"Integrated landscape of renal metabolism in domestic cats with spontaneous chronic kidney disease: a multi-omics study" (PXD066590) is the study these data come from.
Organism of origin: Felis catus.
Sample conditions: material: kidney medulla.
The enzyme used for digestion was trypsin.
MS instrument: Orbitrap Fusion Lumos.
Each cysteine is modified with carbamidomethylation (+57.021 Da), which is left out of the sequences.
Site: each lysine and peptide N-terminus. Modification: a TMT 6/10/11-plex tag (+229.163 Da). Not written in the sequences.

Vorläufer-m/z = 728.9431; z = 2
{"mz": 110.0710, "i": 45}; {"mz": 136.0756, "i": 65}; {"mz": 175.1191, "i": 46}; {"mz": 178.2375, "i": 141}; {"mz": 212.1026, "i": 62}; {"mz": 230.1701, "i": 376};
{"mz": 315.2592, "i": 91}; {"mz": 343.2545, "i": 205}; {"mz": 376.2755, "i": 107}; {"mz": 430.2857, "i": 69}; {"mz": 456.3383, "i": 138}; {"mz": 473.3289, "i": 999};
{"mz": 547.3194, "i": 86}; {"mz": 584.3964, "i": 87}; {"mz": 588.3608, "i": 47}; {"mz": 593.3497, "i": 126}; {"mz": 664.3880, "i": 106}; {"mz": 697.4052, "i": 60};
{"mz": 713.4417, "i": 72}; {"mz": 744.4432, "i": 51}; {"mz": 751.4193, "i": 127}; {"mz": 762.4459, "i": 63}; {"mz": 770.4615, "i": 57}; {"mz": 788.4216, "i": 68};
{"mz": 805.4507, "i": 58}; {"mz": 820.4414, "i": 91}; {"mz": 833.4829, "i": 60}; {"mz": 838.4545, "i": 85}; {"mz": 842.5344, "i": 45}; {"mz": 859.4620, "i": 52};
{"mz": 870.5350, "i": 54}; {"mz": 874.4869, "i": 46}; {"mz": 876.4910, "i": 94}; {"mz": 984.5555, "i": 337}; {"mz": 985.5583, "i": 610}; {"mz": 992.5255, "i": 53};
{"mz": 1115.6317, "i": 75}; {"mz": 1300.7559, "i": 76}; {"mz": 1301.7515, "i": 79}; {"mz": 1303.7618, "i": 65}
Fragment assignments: y2 = 473.3289 | whole tag = 230.1701 | b7 = 984.5555 | b1 = 343.2545 | b2 = 456.3383 | y1 = 376.2755 | a1 = 315.2592 | b3 = 584.3964 | b4 = 713.4417 | b5 = 770.4615 | y5 = 744.4432 | y3 = 588.3608
Interpretation: ILQEGVDPK
Match probability: 99%
Calculated monoisotopic mass: 1455.8703 Da; Error: +0.9 ppm; Intensity explained: 50%; Bonds covered: 8 of 8; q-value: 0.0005; Order not fixed by the main ion series: none